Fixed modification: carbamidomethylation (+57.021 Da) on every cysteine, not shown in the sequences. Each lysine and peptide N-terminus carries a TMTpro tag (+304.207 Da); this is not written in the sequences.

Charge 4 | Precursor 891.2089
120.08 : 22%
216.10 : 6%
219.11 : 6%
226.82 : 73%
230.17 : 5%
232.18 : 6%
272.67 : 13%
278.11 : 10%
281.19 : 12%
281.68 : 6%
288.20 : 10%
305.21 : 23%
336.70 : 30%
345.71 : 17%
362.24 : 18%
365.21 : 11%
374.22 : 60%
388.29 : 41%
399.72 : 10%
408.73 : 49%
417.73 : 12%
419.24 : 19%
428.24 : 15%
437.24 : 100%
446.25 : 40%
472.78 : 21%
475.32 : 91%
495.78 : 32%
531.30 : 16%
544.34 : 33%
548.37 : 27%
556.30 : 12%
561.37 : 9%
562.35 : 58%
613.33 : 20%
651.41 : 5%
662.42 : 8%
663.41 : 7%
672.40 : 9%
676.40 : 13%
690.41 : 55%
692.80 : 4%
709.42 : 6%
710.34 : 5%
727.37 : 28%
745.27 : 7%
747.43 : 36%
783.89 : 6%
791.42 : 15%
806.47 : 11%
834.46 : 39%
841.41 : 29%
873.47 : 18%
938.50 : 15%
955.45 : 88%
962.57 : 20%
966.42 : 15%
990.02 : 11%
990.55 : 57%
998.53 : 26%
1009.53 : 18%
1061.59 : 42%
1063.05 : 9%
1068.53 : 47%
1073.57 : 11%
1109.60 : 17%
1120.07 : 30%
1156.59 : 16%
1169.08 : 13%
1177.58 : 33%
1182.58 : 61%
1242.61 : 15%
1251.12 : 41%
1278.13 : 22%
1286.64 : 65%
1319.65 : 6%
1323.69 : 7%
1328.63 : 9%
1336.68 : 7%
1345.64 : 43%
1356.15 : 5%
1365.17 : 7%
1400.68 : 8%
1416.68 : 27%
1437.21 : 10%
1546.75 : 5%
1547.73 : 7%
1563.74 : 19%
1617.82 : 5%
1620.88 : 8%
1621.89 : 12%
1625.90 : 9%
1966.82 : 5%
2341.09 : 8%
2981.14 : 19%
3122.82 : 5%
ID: GLSQGSGVAFDNEKFAYNINNNGHMLR - 99%
Modifications: only the fixed ones
Calculated monoisotopic mass: 3560.8080 Da
Precursor error: -0.4 ppm
Intensity explained: 60%
Bonds covered: 24 of 26
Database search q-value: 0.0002
Precursor neutral mass: 3560.806 Da
Order not shown by the fragments: G7-V8, L26-R27
Fragment ions:
imm. F 120.08
int(SQ) 216.10
int(AF) 219.11
int(YN) 278.11
y2 288.20
intact tag 305.21
b1 362.24
y3 419.24
b2 475.32
b3-18 544.34
y4 556.30
b3 562.35
y5 613.33
int(KFA) 651.41
a4 662.42
b4-18 672.40
int(NEK) 676.40
b4 690.41
int(EKF) 709.42
y6-17 710.34
y6 727.37
b5 747.43
int(DNEK) 791.42
a6 806.47
b6 834.46
y7 841.41
b7-18 873.47
y8 955.45
y14-17^2 990.02
b8 990.55
y14^2 998.53
b9 1061.59
y15^2 1063.05
y9 1068.53
b15^2 1073.57
y16^2 1120.07
y17-17^2 1169.08
y17^2 1177.58
y10 1182.58
y18-17^2 1242.61
y18^2 1251.12
y19-17^2 1278.13
y19^2 1286.64
b11 1323.69
y11 1345.64
y12 1416.68
y13 1563.74

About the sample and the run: Proteolysis was carried out with trypsin. Instrument | Orbitrap Fusion Lumos.